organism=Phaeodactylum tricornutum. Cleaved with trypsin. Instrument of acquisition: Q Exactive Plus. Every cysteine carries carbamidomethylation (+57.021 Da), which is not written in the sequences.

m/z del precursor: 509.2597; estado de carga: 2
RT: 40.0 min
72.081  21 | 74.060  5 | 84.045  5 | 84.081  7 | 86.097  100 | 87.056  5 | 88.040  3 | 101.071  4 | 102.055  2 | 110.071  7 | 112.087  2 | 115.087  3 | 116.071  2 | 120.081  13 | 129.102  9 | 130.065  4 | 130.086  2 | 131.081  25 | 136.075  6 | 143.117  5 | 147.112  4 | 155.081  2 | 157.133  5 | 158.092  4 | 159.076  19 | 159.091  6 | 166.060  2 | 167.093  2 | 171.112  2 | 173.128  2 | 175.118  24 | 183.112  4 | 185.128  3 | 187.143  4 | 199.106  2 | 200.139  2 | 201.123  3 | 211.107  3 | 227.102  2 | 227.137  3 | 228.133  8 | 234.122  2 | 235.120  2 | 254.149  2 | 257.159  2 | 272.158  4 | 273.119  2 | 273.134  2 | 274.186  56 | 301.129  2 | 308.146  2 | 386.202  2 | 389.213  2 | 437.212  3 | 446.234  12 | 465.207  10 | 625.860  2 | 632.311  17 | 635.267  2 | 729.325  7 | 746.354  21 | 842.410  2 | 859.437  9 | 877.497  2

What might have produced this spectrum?
SALNWGDVR [almost certain]

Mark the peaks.
72.081,imm(V)
86.097,imm(L/I)
87.056,imm(N)
88.040,imm(D)
112.087,imm(R-NH3)
131.081,a2
157.133,AL-CO internal
158.092,y1-NH3
159.076,b2
159.091,imm(W)
175.118,y1
185.128,AL internal
200.139,LN-CO internal
228.133,LN internal
254.149,b3-H2O
257.159,y2-NH3
272.158,b3
273.134,NW-CO internal
274.186,y2
301.129,NW internal
308.146,y5-NH3^2
386.202,b4
389.213,y3
446.234,y4
632.311,y5
729.325,y6-NH3
746.354,y6
842.410,y7-NH3
859.437,y7

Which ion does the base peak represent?
The identity of the m/z 86.097 peak is imm(L/I): the immonium ion of leucine or isoleucine.

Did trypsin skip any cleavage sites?
The peptide contains none.

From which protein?
Formyl transferase N-terminal domain-containing protein (PTTT1_LOCUS29656, A0A8J9TPY3), residues 93 to 101.